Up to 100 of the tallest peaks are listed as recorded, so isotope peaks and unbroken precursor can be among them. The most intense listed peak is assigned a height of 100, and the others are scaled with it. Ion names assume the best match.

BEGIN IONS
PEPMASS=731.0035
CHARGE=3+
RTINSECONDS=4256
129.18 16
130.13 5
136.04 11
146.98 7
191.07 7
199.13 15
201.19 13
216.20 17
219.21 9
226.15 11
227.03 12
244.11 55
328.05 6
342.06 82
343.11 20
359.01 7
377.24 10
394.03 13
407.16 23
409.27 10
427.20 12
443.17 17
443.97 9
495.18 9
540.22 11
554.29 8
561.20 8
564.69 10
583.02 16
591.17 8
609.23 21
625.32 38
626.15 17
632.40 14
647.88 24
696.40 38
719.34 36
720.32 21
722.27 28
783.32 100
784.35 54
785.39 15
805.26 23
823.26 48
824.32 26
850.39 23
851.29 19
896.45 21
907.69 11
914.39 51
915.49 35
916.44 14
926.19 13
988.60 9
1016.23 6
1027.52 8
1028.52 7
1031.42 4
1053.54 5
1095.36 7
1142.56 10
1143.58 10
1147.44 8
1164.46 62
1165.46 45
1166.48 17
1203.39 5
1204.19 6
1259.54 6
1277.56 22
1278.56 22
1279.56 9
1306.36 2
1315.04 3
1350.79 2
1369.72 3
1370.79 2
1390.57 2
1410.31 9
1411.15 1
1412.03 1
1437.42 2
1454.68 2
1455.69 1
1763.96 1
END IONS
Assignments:
ion	m/z
y1 +K	146.98
y2 +P	244.11
y3 +Y	407.16
y4 +M(ox)	554.29
y5 +A	625.32
y6 +A	696.40
y7 +S	783.32
y8 +M	914.39
y9 +I	1027.52
y10 +D	1142.56
y17²⁺	988.60
b2 +SK	216.20
b5 +YDD	609.23
b6 +I	722.27
b7 +T	823.26
b10 +PED	1164.46
b10²⁺	583.02
b11 +I	1277.56
y2-H2O	226.15
y8-H2O	896.45
b2-NH3	199.13
b5-H2O	591.17
b7-H2O	805.26
b9-H2O	1031.42
b10-NH3	1147.44
b11-H2O	1259.54
b12-H2O	1390.57
Y immonium	136.04
y5 iso1	626.15
y7 iso1	784.35
b7 iso1	824.32
y8 iso1	915.49
y9 iso1	1028.52
b10 iso1	1165.46
Best match: SKYDDITPEDIMSAAM(ox)YPK
Certainty: 0.99
Other candidates: -
Modified residues: oxidation on M16 | Chemical formula: C95H147N21O34S2 | Calculated monoisotopic mass: 2189.9861 Da | Mass error: +1.2 ppm | Matched intensity: 59% | Bond coverage: 14 of 18 | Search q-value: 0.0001 | Protein: Pyruvate carboxylase (LOC108715122, A0A1L8GCZ4) | Species: Xenopus laevis | Order taken from the database: S1-K2, Y3-D5, P8-E9

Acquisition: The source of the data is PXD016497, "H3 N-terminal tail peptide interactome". Sample from Xenopus laevis. Peptides were generated by digestion with trypsin. Instrument: Orbitrap Fusion (fragmentation by HCD). Fragments were measured at unit resolution, so match them within 0.5 m/z.